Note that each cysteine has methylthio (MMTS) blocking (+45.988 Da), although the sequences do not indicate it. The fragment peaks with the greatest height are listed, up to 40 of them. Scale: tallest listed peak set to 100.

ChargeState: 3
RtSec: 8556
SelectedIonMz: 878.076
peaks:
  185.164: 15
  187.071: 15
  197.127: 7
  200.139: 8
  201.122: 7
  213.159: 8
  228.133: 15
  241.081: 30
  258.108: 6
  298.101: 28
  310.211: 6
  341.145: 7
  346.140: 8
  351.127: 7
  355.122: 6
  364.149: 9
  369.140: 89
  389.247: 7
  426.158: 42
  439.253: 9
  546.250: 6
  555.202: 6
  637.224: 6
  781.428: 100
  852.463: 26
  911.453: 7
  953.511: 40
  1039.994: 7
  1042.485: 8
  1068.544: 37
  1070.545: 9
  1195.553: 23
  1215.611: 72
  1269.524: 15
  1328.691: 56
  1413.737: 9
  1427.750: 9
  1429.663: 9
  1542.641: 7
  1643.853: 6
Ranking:
1) [-17.0265]-QEQGEGETFDTVIFDTAPTGHTLR 99%
Mods: cyclisation to pyroglutamate on the N-terminus; Theoretical neutral mass: 2631.2089 Da; Explained intensity: 77%; Protein: ATPase GET3 (GET3, Q12154); Position in protein: 152-175; Observed mass: 2631.206 Da; Order not fixed by the main ion series: Q1-E2, G6-F9, D10-T11, P18-H21, T22-R24
Fragment annotation:
internal VI-CO	185.164
internal GE	187.071
internal TV	201.122
internal VI	213.159
b2	241.081
internal EQ	258.108
a3	341.145
internal TFD-H2O	346.140
b3-H2O	351.127
internal TFD	364.149
b3	369.140
y3	389.247
b4	426.158
b5	555.202
y7	781.428
y8	852.463
y9	953.511
y10	1068.544
y11	1215.611
y12	1328.691
y13	1427.750
y15	1643.853

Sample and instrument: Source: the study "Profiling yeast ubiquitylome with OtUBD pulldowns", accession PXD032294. Source organism: Saccharomyces cerevisiae. Recorded for this sample: material: whole cell lysate, affinity pulldown eluate; medium: YPD; time: mid-exponential phase. The peptides result from digestion with trypsin. For these measurements the instrument was Q Exactive.